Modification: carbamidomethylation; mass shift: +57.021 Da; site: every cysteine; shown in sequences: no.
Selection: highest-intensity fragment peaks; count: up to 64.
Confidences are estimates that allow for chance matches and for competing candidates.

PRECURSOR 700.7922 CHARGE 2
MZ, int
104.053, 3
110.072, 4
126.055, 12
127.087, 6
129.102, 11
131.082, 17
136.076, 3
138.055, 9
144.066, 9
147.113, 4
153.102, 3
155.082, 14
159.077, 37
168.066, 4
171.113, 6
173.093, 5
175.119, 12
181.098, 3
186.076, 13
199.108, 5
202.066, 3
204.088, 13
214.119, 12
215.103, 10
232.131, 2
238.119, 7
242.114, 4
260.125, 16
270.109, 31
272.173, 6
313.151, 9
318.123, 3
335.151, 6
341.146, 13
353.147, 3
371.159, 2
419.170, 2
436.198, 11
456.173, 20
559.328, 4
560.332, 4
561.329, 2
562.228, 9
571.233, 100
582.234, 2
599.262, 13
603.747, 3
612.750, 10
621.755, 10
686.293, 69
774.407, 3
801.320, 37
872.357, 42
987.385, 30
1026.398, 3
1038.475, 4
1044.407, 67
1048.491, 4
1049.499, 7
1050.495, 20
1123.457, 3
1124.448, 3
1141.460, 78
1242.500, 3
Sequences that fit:
1) SATPGDADSYTCR (confidence 99%)
Calculated mass: 1399.5674 Da
Precursor error: +1.7 ppm
Explained intensity: 79%
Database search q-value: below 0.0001
Measured neutral mass: 1399.570 Da
Residues the ladder does not order: S1-A2
Ions assigned:
y1 175.119
y2 335.151
y3 436.198
y4 599.262
y5 686.293
y6 801.320
y7 872.357
y8 987.385
y9 1044.407
y10 1141.460
y10++ 571.233
y11 1242.500
y11++ 621.755
b2 159.077
b3 260.125
y2-NH3 318.123
y3-NH3 419.170
y4-NH3 582.234
y9-H2O 1026.398
y10-H2O 1123.457
y10-H2O++ 562.228
y11-H2O++ 612.750
b3-H2O 242.114
a2 131.082
a3 232.131
int. PG-CO 127.087
int. PG 155.082
int. TP-CO 171.113
int. AT 173.093
int. TP-H2O 181.098
int. TP 199.108
int. PGD 270.109
int. PGDA 341.146
int. TPGD 371.159
int. PGDAD 456.173
imm(Y) 136.076

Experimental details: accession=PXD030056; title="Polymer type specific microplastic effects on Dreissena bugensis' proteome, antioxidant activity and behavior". The sample analysed here came from Dreissena rostriformis bugensis. Sample details: material: digestive gland. The peptides result from digestion with trypsin. Data acquired on Q Exactive HF-X.